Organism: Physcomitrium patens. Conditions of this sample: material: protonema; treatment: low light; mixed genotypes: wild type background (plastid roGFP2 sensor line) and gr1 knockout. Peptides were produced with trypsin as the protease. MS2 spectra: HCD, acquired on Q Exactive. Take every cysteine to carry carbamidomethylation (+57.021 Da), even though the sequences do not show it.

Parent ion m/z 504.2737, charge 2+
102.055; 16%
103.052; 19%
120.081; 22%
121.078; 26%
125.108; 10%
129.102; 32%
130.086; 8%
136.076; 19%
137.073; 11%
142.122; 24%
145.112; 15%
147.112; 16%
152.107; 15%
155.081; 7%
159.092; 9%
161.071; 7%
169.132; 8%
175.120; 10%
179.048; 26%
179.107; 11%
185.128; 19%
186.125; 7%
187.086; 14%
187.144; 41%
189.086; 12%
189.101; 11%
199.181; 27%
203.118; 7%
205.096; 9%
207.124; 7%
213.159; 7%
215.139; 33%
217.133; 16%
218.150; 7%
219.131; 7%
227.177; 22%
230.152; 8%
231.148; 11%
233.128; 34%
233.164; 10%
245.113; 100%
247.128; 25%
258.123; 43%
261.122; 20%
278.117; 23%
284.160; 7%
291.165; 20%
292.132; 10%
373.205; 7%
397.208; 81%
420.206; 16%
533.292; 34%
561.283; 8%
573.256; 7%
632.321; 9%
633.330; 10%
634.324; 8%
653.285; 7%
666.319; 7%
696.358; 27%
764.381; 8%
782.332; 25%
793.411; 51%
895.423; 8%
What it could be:
  LTPYLESGK (very strong)
PTMs: none | Formula: C46H74N10O15 | Precursor mass error: -0.7 ppm | Bond coverage: 6 of 8 | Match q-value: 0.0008 | Protein match: Enoyl reductase (ER) domain-containing protein (LOC112285054, A0A2K1KCY1) | Residues: 370-378 | Protein's organism: Physcomitrium patens
Annotation: 102.055: E immonium, 129.102: y1-H2O, 130.086: y1-NH3, 136.076: Y immonium, 147.112: y1, 186.125: y2-H2O, 187.144: a2, 215.139: b2, 291.165: y3, 397.208: y7++, 420.206: y4, 533.292: y5, 696.358: y6, 793.411: y7